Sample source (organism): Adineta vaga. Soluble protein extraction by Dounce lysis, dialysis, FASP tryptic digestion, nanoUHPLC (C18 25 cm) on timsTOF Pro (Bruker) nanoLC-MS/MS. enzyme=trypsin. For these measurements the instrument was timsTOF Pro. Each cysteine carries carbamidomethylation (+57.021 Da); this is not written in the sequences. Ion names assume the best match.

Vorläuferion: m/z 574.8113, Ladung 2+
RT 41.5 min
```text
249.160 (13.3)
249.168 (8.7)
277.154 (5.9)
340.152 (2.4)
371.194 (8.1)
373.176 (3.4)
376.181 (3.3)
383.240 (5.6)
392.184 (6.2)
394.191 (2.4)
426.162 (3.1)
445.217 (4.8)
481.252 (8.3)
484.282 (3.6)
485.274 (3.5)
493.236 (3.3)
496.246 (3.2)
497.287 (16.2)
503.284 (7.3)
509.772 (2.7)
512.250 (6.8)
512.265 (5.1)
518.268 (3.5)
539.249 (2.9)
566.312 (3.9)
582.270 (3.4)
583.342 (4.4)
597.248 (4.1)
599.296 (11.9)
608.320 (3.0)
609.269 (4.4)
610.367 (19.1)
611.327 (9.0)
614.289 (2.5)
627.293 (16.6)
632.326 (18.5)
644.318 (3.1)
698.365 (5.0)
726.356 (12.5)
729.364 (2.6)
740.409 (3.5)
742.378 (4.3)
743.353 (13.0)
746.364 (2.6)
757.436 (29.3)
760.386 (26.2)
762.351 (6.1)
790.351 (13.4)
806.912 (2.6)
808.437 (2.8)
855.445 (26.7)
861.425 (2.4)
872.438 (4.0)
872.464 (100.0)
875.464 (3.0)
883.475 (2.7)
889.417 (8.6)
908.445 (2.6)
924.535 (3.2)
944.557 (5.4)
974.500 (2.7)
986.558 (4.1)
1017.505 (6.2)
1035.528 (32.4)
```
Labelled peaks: 249.16 = a2 | 277.15 = b2 | 383.24 = y3 | 392.18 = b3 | 493.24 = b8-NH3++ | 497.29 = y4 | 512.27 = internal-FINH | 518.27 = y8++ | 539.25 = b4 | 610.37 = y5 | 740.41 = y6-NH3 | 757.44 = y6 | 855.45 = y7-NH3 | 872.46 = y7 | 1017.51 = y8-H2O | 1035.53 = y8
Likeliest peptide: LYDFINHVK - 99%
Backbone bonds with an ion: 6 of 8; Measured neutral mass: 1147.608 Da; Order not fixed by the main ion series: H7-K9
Probable co-eluting peptide: YLIQEIQDK [z=2] - 503.28 = y4 | 632.33 = y5 | 760.39 = y6 | 986.56 = y8